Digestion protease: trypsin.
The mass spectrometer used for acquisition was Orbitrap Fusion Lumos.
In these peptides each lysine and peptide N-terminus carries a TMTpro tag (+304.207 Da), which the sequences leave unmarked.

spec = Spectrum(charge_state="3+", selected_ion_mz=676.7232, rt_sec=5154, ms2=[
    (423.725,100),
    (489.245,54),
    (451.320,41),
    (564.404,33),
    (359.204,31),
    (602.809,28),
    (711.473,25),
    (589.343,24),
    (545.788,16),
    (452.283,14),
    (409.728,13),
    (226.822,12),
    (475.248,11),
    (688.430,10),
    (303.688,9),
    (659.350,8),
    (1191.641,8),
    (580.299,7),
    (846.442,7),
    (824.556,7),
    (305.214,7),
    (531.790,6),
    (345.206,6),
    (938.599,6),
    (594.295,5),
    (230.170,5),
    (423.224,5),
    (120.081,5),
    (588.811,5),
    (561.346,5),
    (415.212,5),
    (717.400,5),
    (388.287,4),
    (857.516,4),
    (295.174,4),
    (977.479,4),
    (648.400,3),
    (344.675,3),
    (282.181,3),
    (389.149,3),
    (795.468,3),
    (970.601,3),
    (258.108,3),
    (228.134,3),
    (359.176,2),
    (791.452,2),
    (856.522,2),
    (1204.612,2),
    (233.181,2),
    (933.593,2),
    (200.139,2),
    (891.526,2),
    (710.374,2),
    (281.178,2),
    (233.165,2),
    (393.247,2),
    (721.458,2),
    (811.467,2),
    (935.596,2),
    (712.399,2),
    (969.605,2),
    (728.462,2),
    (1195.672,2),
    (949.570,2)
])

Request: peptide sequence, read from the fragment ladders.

The precursor has m/z 676.7232 and charge 3+, which gives a neutral mass of 2027.148 Da.

From the C-terminus, the y series, with water plus one proton (19.018) as its origin:
y1 451.320: +432.302 = K(+304.21)
y2 564.404: +113.084 = L/I
y3 711.473: +147.069 = F
y4 824.556: +113.083 = L/I
y5 938.599: +114.043 = N
Step from the last y ion to MH+: 1089.56 = an unresolved gap

b series read N-terminus first; origin at a proton (1.007):
b1 452.283: +451.276 = F with the terminal +304.21
b2 589.343: +137.060 = H
b3 717.400: +128.057 = Q
b4 846.442: +129.042 = E
b5 977.479: +131.037 = M
b7 1204.612: +227.133 = possibly A + R, or L/I + N, or Q + V

b 977.479 plus y 938.599 differs from the neutral mass plus two protons by 113.08 = L/I

This spectrum was matched to FHQEMLNLFLK, which has a computed mass of 2027.152 Da. The mass differences alone cannot distinguish L from I.

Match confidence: 0.99
Peak labels: [(120.081, "F immonium"), (200.139, "internal-LN-CO"), (228.134, "internal-LN"), (258.108, "internal-QE"), (295.174, "b2++"), (305.214, "tag ion"), (359.176, "internal-MLN"), (359.204, "b3++"), (389.149, "internal-QEM"), (415.212, "b4-NH3++"), (423.725, "b4++"), (451.320, "y1"), (452.283, "b1"), (489.245, "b5++"), (545.788, "b6++"), (561.346, "a2"), (564.404, "y2"), (589.343, "b2"), (594.295, "b7-NH3++"), (602.809, "b7++"), (659.350, "b8++"), (711.473, "y3"), (717.400, "b3"), (824.556, "y4"), (846.442, "b4"), (938.599, "y5"), (977.479, "b5"), (1204.612, "b7")]
Likely interfering peptide: QVGVPALVVFM[+15.9949]NK [z=3] - b4 688.430, y3 712.399, b6 856.522, b7 969.605